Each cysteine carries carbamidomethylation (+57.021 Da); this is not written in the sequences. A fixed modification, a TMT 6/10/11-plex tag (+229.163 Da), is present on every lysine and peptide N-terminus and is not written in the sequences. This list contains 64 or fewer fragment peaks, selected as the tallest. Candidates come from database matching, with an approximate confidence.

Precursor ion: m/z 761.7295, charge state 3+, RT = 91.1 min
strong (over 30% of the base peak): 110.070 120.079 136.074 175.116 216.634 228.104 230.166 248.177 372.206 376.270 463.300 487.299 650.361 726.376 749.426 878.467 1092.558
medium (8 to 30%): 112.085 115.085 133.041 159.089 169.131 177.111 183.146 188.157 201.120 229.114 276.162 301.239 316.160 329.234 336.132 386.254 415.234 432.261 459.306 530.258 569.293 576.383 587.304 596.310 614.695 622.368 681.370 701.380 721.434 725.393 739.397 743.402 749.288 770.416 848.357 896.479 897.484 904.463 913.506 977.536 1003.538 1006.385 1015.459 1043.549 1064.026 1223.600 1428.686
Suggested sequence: VGTYVEVDMFGLPVDTRR [99%]
Calculated monoisotopic mass: 2282.1932 Da | Precursor mass error: -11.6 ppm | Matched intensity: 70% | Backbone bonds with an ion: 13 of 17 | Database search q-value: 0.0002 | Residues the ladder does not order: G11-L12, P13-D15, T16-R17
Assignments:
Imm-R-NH3 112.09
Imm-F 120.08
Imm-Y 136.07
y1 175.12
internal VE-CO 201.12
y3++ 216.63
internal VE 229.11
tag ion 230.17
a1 301.24
b1 329.23
internal MFG 336.13
y6++ 372.21
b2 386.25
y3-NH3 415.23
y3 432.26
a3 459.31
b3 487.30
y4-NH3 530.26
internal PVDTR 569.29
y10-H2O++ 587.30
y10++ 596.31
a4 622.37
b4 650.36
a5 721.43
y6-H2O 725.39
y6-NH3 726.38
y6 743.40
b5 749.43
b6 878.47
y8-NH3 896.48
y8-NH3 M+1 897.48
y8 913.51
b7 977.54
y9-NH3 1043.55
b8 1092.56
b9 1223.60

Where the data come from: Derived from Mus musculus. Conditions of this sample: run type: fraction series; material: striatum; mixed conditions: vehicle + L-dopa and sitagliptin + L-dopa; fraction: fraction 07. Enzyme: trypsin. How were the spectra acquired? On Orbitrap Exploris 240, using HCD.